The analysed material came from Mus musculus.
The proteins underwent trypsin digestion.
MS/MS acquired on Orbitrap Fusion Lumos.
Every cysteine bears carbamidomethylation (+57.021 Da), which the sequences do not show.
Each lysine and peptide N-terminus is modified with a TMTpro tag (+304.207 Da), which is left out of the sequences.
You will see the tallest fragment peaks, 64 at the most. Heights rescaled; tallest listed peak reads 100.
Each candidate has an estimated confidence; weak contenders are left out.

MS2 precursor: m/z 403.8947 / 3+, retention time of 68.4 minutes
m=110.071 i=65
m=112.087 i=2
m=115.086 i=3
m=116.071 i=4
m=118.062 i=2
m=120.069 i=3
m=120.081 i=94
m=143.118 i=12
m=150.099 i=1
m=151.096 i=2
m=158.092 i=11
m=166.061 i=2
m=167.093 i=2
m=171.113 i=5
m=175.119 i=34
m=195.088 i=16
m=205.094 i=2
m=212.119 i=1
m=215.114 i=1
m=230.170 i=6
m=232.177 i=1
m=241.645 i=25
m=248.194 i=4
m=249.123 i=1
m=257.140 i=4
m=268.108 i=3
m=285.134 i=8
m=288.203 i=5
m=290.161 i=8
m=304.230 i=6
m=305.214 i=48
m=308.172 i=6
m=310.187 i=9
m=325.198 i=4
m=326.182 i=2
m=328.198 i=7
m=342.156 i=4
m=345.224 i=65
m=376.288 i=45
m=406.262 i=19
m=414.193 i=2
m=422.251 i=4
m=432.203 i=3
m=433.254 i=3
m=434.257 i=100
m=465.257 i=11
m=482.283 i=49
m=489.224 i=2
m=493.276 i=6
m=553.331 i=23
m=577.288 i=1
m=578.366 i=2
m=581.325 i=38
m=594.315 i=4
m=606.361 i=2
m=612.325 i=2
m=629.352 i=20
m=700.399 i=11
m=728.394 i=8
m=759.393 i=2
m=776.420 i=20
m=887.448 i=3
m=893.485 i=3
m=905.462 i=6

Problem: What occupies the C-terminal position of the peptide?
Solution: Arginine (R)

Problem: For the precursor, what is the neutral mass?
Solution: With 1.00728 as the proton mass, (m/z − 1.00728) × 3 = 1208.662 Da.

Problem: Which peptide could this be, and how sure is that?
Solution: EFFHGLR
Est. probability: 99%
Runners-up: none close

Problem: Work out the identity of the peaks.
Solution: 110.071: H immonium, 112.087: R-NH3 immonium, 120.081: F immonium, 143.118: internal GL-CO, 158.092: y(1)-NH3, 167.093: internal HG-CO, 171.113: internal GL, 175.119: y(1), 195.088: internal HG, 241.645: y(4)^2, 257.140: internal FH-CO, 285.134: internal FH, 288.203: y(2), 305.214: whole tag, 308.172: internal HGL, 328.198: y(3)-NH3, 342.156: internal FHG, 345.224: y(3), 406.262: a(1), 432.203: internal FFH, 434.257: b(1), 465.257: y(4)-NH3, 482.283: y(4), 489.224: internal FFHG, 553.331: a(2), 581.325: b(2), 612.325: y(5)-NH3, 629.352: y(5), 700.399: a(3), 728.394: b(3), 759.393: y(6)-NH3, 776.420: y(6)

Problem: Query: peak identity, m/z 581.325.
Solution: The ion b(2) gives the peak at m/z 581.325; it corresponds to the first 2 residues (EF), charge 1+.

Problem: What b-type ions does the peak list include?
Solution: b1, b2 and b3.